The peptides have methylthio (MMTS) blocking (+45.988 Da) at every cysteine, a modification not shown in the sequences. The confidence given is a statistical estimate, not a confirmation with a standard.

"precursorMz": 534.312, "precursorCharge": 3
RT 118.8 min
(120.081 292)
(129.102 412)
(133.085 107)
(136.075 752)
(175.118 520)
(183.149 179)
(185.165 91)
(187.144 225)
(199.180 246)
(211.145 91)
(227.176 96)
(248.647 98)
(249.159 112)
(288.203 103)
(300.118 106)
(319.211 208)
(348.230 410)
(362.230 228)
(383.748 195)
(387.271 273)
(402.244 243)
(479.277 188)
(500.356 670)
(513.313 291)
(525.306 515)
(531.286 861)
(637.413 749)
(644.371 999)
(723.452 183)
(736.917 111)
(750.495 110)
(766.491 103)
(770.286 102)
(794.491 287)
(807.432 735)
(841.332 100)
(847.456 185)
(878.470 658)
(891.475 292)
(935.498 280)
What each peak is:
175.118  y_1 +R
402.244  y_3 +QV
531.286  y_4 +E
644.371  y_5 +L
807.432  y_6 +Y
878.470  y_7 +A
736.917  y_12²⁺
513.313  b_4
723.452  b_6 +PL
362.230  b_6²⁺
794.491  b_7 +A
479.277  b_8²⁺ +Y
248.647  b_4-NH3²⁺
766.491  a_7
183.149  internal-PL-CO
211.145  internal-PL
136.075  imm(Y)
Likeliest peptide: KLRDPLAYLEQVR, 99%
Theoretical neutral mass: 1599.9097 Da
Source protein: Nucleolar GTP-binding protein 1 (NOG1, Q02892)
Protein's organism: Saccharomyces cerevisiae

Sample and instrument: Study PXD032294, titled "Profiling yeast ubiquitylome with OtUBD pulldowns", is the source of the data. Species of origin: Saccharomyces cerevisiae. Peptides were produced with trypsin as the protease. Instrument: Q Exactive.